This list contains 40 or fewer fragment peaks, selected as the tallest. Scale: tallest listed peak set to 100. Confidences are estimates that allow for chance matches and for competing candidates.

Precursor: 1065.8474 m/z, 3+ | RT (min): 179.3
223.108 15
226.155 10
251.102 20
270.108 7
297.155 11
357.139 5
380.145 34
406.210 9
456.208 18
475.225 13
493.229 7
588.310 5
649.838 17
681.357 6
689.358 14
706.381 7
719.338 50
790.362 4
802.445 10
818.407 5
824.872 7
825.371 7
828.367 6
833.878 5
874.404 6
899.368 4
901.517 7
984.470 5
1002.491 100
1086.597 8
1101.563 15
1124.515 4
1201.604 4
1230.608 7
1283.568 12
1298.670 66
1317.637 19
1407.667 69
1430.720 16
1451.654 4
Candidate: VSGPDPKPGSNC(cam)SPAQSVLSEVPSVPTN(deam)GMAK
Conf.: 0.90
PTMs: carbamidomethylation on C12 and deamidation on N28
Backbone bonds with an ion: 14 of 31
Organism: Homo sapiens
Explained peaks: 1002.491 is y10; 719.338 is y7; 1317.637 is y13; 456.208 is b5; 1430.720 is y14; 1101.563 is y11; 1283.568 is b13; 297.155 is int(PAQ); 226.155 is int(PK); 406.210 is y4; 825.371 is b17-NH3 2+; 1230.608 is y12; 270.108 is int(GPD); 824.872 is b17-H2O 2+; 874.404 is b18-H2O 2+; 681.357 is b7; 357.139 is int(SGPD); 833.878 is b17 2+; 818.407 is y8; 1451.654 is b15; 790.362 is b16 2+

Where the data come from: Species of origin: Homo sapiens. Sample conditions: material: high-grade serous ovarian tumour tissue; clinical group: high-grade serous ovarian cancer. Protease for the digest: trypsin. Acquired with HCD fragmentation.